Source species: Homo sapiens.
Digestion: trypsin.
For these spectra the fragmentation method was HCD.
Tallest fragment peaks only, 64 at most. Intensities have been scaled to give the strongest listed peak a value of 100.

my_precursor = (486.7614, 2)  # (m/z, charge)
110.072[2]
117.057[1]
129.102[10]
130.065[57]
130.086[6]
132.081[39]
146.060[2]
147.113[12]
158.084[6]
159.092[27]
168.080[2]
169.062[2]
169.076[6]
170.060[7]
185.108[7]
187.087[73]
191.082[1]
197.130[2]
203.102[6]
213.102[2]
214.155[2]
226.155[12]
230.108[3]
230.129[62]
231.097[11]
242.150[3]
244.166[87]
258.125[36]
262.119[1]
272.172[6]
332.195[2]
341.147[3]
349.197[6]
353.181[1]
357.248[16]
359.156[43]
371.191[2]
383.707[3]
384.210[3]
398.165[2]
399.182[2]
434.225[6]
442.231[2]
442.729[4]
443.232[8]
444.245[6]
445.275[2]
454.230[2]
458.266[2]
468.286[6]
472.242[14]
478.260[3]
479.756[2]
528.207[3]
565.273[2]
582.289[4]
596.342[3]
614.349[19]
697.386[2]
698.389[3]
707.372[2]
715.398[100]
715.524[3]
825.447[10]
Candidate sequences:
1) AWTEQLPK [99%]
Mods: none
Chemical formula: C45H69N11O13
Mass error: +0.6 ppm
Backbone bonds with an ion: 5 of 7
Protein: Nuclear receptor subfamily 4immunitygroup A member 1 (NR4A1, P22736)
Location: 172-179
Measured neutral mass: 971.508 Da
Order not fixed by the main ion series: A1-W2, E4-Q5
Fragment annotation: [(147.11, "y1"), (244.17, "y2"), (357.25, "y3"), (614.35, "y5"), (715.40, "y6"), (258.13, "b2"), (129.10, "y1-H2O"), (130.09, "y1-NH3"), (226.16, "y2-H2O"), (468.29, "y4-NH3"), (596.34, "y5-H2O"), (697.39, "y6-H2O"), (349.20, "y6-H2O(2+)"), (442.73, "y7-NH3(2+)"), (230.13, "a2"), (203.10, "int TE-CO"), (214.16, "int QL-CO"), (231.10, "int TE"), (242.15, "int QL"), (341.15, "int TEQ-H2O"), (353.18, "int EQL-H2O"), (359.16, "int TEQ"), (371.19, "int EQL"), (472.24, "int TEQL"), (159.09, "imm W")]